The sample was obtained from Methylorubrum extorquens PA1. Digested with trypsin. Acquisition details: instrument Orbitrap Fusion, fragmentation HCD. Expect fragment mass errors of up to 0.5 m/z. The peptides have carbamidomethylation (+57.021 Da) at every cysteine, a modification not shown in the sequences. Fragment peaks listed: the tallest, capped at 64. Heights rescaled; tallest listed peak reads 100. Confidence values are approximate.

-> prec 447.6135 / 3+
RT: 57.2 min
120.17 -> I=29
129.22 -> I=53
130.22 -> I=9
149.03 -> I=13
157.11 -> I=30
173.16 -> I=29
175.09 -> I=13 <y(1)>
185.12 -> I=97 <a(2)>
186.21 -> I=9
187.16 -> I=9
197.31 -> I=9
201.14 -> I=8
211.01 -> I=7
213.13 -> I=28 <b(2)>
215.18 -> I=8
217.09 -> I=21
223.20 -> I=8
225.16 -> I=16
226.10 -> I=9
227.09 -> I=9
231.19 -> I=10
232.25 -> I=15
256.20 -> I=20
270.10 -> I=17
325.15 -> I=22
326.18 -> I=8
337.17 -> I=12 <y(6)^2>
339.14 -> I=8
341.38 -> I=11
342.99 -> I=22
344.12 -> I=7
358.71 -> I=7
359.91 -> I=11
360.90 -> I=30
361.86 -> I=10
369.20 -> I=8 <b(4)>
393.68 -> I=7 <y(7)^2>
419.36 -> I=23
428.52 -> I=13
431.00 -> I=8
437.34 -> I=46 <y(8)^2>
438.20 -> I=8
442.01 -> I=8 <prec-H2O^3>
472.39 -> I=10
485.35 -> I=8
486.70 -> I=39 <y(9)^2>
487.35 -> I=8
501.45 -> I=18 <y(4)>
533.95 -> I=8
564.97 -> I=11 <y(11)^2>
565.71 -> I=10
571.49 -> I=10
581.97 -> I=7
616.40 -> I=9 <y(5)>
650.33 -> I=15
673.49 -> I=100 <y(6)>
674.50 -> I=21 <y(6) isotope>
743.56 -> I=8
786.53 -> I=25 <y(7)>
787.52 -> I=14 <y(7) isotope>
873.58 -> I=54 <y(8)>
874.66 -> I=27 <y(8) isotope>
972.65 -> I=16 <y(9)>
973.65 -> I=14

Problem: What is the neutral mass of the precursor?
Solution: The expression (m/z − 1.00728) × 3 evaluates to 1339.819 Da.

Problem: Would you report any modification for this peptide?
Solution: No modification to report.

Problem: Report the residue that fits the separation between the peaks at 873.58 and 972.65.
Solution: The distance between the peaks is 99.07, which fits the residue mass of valine (V), 99.07.

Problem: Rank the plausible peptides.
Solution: {"LVGVVSIGDVVKR": 0.99}

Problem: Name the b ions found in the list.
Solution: b2 and b4.

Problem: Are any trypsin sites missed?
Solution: 1 in total, after K12.